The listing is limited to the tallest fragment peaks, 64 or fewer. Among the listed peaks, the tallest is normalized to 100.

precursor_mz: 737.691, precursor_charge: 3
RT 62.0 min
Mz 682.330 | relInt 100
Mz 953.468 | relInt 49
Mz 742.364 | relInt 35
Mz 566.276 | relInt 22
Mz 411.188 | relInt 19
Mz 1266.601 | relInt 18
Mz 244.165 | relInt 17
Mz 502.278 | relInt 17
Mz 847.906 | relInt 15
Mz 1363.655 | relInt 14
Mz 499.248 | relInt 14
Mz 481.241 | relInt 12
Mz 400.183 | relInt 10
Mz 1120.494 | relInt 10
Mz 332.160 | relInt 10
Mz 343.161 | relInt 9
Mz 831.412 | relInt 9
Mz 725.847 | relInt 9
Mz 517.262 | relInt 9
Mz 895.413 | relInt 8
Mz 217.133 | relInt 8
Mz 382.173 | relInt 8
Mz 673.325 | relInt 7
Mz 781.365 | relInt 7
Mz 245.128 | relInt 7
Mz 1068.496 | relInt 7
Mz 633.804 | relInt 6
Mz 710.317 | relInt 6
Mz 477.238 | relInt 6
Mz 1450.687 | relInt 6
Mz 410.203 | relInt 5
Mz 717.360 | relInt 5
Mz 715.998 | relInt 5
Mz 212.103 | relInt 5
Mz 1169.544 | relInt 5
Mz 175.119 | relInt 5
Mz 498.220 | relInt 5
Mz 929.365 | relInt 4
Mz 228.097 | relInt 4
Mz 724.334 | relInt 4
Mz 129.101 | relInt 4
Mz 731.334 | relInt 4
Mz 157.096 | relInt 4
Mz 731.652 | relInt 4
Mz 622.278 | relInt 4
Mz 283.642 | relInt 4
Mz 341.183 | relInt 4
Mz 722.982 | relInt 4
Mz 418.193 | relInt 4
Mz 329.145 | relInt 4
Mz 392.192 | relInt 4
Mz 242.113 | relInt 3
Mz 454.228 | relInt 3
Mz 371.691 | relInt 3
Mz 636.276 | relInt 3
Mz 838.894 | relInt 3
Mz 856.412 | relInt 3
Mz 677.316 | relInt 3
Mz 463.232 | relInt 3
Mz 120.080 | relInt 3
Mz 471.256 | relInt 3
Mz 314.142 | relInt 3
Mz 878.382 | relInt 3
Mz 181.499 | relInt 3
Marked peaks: y2 at 244.165; y7 at 742.364; y7++ at 371.691; y8 at 856.412; y9 at 953.468; y9++ at 477.238; y10 at 1068.496; y11 at 1169.544; y12 at 1266.601; y12++ at 633.804; y13 at 1363.655; y13++ at 682.330; y14 at 1450.687; y14++ at 725.847; y16++ at 847.906; b5 at 418.193; b6 at 517.262; y1-H2O at 129.101; y13-H2O++ at 673.325; y16-H2O++ at 838.894; b3-H2O at 228.097; b5-H2O at 400.183; b6-H2O at 499.248; internal PN at 212.103; internal PF-CO at 217.133; internal PF at 245.128; internal PFS at 332.160; internal PPTD at 411.188; imm F at 120.080
Match: ASSATVPFSPPTDPNPQSGEPK (high, 99%)
Modified residues: none
Formula: C96H147N25O35
Calculated monoisotopic mass: 2210.0491 Da
Cleavages seen: 11 of 21
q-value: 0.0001
Taxon: Pisum sativum
Residues the ladder does not order: A1-T5, P7-F8, P16-E20, P21-K22

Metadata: The origin of the sample is Lathyrus oleraceus. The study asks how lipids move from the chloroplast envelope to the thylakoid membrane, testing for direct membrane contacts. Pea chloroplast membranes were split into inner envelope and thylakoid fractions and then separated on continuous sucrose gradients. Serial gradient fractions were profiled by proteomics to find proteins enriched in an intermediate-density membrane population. Proteins were cut into peptides with trypsin. Spectra from Orbitrap Eclipse.